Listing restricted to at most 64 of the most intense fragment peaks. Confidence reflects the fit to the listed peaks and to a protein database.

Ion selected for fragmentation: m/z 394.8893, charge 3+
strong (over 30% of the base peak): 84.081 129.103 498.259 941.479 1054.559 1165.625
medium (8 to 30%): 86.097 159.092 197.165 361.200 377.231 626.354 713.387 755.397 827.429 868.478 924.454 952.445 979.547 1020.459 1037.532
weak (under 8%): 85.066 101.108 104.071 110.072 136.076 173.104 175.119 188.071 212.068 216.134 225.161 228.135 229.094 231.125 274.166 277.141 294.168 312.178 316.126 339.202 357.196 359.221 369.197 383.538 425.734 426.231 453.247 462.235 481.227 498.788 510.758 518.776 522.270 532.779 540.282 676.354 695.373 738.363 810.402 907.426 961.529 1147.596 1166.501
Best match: KINNSKHRW
Confidence: 99%
Mods: none
Elemental formula: C52H83N19O13
Bond coverage: 7 of 8
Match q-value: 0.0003
Measured neutral mass: 1181.646 Da
Fragment assignments:
- K-17 immonium, 84.081
- L/I immonium, 86.097
- a1, 101.108
- H immonium, 110.072
- W immonium, 159.092
- int. SK, 216.134
- b2-17, 225.161
- int. IN, 228.135
- int. NN, 229.094
- int. HR, 294.168
- int. NNS, 316.126
- b3-17, 339.202
- y5^2, 357.196
- y2, 361.200
- b4-17, 453.247
- y7-18^2, 462.235
- y3, 498.259
- y8-18^2, 518.776
- b5-17, 540.282
- y4, 626.354
- y5-18, 695.373
- y5, 713.387
- y6-17, 810.402
- y6, 827.429
- y7-17, 924.454
- y7, 941.479
- b8-17, 961.529
- y8-17, 1037.532
- y8, 1054.559

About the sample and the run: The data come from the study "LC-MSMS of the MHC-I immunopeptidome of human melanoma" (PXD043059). Derived from Homo sapiens. Sample conditions: extract: MHC class I immunoprecipitated peptides. Digestion: none; peptides measured without protease treatment. Instrument for these spectra: orbitrap.